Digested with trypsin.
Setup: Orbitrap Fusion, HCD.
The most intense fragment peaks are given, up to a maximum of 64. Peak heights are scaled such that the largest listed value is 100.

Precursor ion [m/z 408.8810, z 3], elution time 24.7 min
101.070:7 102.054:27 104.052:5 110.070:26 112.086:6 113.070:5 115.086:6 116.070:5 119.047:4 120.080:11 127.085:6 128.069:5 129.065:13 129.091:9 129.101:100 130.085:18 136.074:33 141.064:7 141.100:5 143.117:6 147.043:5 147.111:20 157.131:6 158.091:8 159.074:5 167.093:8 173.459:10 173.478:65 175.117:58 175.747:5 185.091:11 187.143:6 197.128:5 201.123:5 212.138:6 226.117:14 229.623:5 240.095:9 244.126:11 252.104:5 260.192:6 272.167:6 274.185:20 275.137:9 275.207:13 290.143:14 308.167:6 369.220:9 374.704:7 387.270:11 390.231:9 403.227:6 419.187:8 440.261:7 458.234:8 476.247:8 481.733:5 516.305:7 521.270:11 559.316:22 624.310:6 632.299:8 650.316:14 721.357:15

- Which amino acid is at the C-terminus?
  Lysine [K].

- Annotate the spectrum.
  147.111 [y1 +K]; 275.207 [y2 +K]; 390.231 [y3 +D]; 521.270 [y4 +M]; 650.316 [y5 +E]; 476.247 [b4]; 129.101 [y1-H2O]; 130.085 [y1-NH3]; 632.299 [y5-H2O]; 275.137 [b2-NH3]; 458.234 [b4-H2O]; 229.623 [b4-H2O++]; 102.054 [immonium E]; 104.052 [immonium M]; 136.074 [immonium Y]

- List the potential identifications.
  #1 KYPSVEMDKK, probability 99%

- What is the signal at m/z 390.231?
  The peak at m/z 390.231 is the ion y3, which here means the last 3 residues (DKK), charge 1+.

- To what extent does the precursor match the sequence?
  That is an error of -0.7 ppm, since the calculated m/z is 408.8813.